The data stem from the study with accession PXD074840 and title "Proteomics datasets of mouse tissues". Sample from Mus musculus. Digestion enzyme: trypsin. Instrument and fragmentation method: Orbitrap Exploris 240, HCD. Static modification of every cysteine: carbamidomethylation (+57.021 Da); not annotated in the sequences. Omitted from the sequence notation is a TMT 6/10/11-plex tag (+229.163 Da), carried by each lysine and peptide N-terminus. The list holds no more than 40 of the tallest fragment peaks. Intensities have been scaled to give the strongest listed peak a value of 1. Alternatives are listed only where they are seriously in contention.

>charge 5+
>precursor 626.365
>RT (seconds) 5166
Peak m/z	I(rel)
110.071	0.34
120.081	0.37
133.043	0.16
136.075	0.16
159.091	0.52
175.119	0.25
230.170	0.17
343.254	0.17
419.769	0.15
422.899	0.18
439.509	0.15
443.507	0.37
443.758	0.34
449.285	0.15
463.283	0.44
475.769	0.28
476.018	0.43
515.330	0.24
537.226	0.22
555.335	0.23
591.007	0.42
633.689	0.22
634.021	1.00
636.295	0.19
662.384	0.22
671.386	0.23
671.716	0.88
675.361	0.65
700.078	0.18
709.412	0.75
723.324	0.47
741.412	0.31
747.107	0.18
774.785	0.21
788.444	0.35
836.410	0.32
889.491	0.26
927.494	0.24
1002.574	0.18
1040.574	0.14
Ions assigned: 110.071 (Imm-H) | 120.081 (Imm-F) | 133.043 (Imm-C(cam)) | 175.119 (y1) | 230.170 (whole tag) | 419.769 (b3^2+) | 422.899 (b7^3+) | 463.283 (b4^2+) | 515.330 (y4) | 591.007 (b9^3+) | 634.021 (b10^3+) | 671.716 (b11^3+) | 675.361 (y5) | 709.412 (b12^3+) | 747.107 (b13^3+) | 788.444 (y6) | 889.491 (y7) | 1002.574 (y8)
Proposed peptides:
#1 KNHSPDEFKELILTLCNLIR (prob. 99%)
Chemical formula: C132[13C]12H238N33[15N]3O38S
Theoretical neutral mass: 3126.7832 Da
Explained intensity: 55%
Backbone bonds with an ion: 12 of 19
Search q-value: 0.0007
Species: Mus musculus